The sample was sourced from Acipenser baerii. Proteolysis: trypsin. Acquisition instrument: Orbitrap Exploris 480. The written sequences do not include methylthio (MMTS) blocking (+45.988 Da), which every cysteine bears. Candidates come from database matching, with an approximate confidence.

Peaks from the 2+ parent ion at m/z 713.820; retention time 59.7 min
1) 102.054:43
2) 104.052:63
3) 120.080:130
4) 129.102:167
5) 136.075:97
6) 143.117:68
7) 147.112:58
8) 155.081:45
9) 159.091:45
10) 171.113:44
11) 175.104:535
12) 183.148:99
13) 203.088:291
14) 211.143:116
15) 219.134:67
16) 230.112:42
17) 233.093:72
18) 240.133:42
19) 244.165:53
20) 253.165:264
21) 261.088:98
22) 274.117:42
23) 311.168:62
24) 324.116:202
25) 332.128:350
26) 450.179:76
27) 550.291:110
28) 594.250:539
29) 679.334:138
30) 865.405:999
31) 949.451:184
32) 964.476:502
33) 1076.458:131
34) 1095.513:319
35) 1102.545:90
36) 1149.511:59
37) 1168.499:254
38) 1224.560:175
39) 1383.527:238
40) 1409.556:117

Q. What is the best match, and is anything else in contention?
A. AMEMVGEEFLDR
Certainty: confident
Other possibilities: none close

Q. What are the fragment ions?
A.
550.291 → y4
679.334 → y5
865.405 → y7
964.476 → y8
1095.513 → y9
1224.560 → y10
203.088 → b2
332.128 → b3
233.093 → int(ME-CO)
261.088 → int(ME)
102.054 → immonium E
104.052 → immonium M
120.080 → immonium F

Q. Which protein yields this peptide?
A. UPF0160 protein MYG1, mitochondrial (AOXY_G32800, A0AAD8FS62, Acipenser oxyrinchus), residues 243 to 254 (not unique: other genes encoding it, 1).